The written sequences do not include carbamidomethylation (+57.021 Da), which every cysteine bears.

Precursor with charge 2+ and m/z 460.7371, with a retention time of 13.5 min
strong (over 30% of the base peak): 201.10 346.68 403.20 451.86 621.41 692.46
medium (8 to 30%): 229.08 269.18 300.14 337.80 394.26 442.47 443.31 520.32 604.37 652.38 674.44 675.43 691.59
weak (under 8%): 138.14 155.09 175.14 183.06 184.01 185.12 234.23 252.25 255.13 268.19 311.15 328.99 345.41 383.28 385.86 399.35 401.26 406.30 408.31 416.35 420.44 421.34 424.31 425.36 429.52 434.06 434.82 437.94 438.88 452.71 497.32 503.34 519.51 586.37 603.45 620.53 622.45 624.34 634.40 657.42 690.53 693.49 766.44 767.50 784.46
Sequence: DLATNHNK[+8.0142]
Confidence in the match: 99%
Alternatives: none
PTMs: a heavy SILAC label on K8
Elemental formula: C31[13C]6H61N11[15N]2O14
Bond coverage: 7 of 7
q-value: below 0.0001
From protein: Elastin-binding protein EbpS (ebpS, A6QH29)
Residues: 61-68
Species: Staphylococcus aureus
Precursor neutral mass: 919.460 Da
Annotation:
y2: 269.18
y3: 406.30
y4: 520.32
y5: 621.41
y5++: 311.15
y6: 692.46
y6++: 346.68
y7++: 403.20
b2: 229.08
b3: 300.14
b4: 401.26
b6: 652.38
b7: 766.44
y2-NH3: 252.25
y4-NH3: 503.34
y5-H2O: 603.45
y5-NH3: 604.37
y6-H2O: 674.44
y6-NH3: 675.43
y6-H2O++: 337.80
y7-H2O++: 394.26
a2: 201.10
a6: 624.34
precursor-H2O++: 451.86
y5 isotope: 622.45
y6 isotope: 693.49
b7 isotope: 767.50

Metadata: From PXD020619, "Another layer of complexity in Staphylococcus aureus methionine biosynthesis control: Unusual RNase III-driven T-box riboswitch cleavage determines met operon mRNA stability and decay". Organism: Staphylococcus aureus subsp. aureus str. Newman. Cleavage enzyme: trypsin. Fragmentation type: CID. The fragment scans are low resolution (about ±0.5 m/z).